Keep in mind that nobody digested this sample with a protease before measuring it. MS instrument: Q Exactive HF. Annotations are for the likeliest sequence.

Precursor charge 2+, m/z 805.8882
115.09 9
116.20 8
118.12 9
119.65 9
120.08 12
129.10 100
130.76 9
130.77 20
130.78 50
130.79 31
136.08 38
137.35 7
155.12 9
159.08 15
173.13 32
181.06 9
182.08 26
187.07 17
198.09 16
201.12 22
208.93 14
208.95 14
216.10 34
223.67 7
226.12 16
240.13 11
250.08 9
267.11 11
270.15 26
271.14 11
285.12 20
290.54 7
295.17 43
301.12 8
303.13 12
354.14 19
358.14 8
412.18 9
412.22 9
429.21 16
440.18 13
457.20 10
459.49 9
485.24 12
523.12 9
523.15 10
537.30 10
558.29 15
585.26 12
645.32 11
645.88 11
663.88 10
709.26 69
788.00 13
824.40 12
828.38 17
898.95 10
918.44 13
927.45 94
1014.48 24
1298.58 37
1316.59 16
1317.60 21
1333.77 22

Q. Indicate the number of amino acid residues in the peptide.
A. Number of residues: 15.

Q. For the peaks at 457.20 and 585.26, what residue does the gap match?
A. With a residue mass of 128.06, glutamine (Q) matches the gap of 128.06.

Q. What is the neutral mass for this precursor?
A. The calculation (m/z − 1.00728) × 2 returns 1609.762 Da.

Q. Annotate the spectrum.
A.
Y immonium: 136.08
a2: 159.08
y1: 182.08
b2: 187.07
NGV internal: 271.14
SQS-H2O internal: 285.12
y2: 295.17
b3: 301.12
SQS internal: 303.13
b4: 358.14
a5: 429.21
b5-NH3: 440.18
b5: 457.20
b6: 585.26
b8: 828.38
b9: 927.45
b10: 1014.48
b13-H2O: 1298.58

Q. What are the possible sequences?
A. GENGVQKDVSQSSIY (confidence 99%)

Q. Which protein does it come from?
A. Semenogelin-1 (SEMG1, P04279), residues 301 to 315.

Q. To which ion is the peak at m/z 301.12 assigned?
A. Identity of m/z 301.12: b3 - the first 3 residues (GEN), charge 1+.